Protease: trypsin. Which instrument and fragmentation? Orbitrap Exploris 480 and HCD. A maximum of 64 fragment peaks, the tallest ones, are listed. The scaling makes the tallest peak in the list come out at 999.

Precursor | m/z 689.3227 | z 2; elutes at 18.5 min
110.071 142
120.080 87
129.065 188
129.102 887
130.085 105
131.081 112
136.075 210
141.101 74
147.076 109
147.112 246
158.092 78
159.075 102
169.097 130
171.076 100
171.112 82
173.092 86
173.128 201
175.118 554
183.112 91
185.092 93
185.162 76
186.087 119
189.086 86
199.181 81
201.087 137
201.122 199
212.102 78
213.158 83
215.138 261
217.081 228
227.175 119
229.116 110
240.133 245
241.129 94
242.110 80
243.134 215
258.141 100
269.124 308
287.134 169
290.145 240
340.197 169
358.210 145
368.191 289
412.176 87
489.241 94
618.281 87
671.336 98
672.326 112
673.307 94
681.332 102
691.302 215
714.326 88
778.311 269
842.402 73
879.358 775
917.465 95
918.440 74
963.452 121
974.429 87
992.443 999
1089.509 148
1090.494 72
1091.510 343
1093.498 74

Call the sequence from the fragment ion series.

The uncharged mass of the precursor at m/z 689.3227 (2+) is 1376.631 Da.

The y-ion series, read from the C-terminus, with a start of 19.018 (water plus a proton):
y1 175.118: +156.100 = R
y2 290.145: +115.027 = D
y4 489.241: +199.096 = a gap, perhaps A + Q
y5 618.281: +129.040 = E
y6 778.311: +160.030 = C(+57.02)
y7 879.358: +101.047 = T
y8 992.443: +113.085 = L/I
y9 1091.510: +99.067 = V
What is left from the last y ion to MH+: 286.13 = a gap, left open

b ladder, starting at 1.007 for a proton, read from the N-terminus:
b ion 129.065: +128.058 = a gap, perhaps Q, or A + G
b ion 186.087: +57.022 = G
b ion 287.134: +101.047 = T

Combined: <128.058>GTVLTC(cam)E<199.096>DR. These steps give only the mass of each gap. Leu and Ile weigh the same, so both are written L.

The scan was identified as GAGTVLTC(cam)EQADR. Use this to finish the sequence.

GA weighs 128.059, for the gap of 128.058.
QA weighs 199.096, for the gap of 199.096.
The whole peptide comes to 1376.635 Da, against 1376.631 measured.

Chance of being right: 99%
Peaks accounted for: 992.44 [y8], 879.36 [y7], 175.12 [y1], 1091.51 [y9], 269.12 [b4-H2O], 368.19 [b5-H2O], 778.31 [y6], 215.14 [int(LT)], 290.15 [y2], 173.13 [int(TV-CO)], 201.12 [int(TV)], 129.07 [b2], 287.13 [b4], 186.09 [b3], 131.08 [int(GT-CO)], 159.08 [int(GT)], 489.24 [y4], 183.11 [int(TV-H2O)], 618.28 [y5], 974.43 [y8-H2O], 213.16 [int(VL)], 158.09 [a3], 185.16 [int(VL-CO)]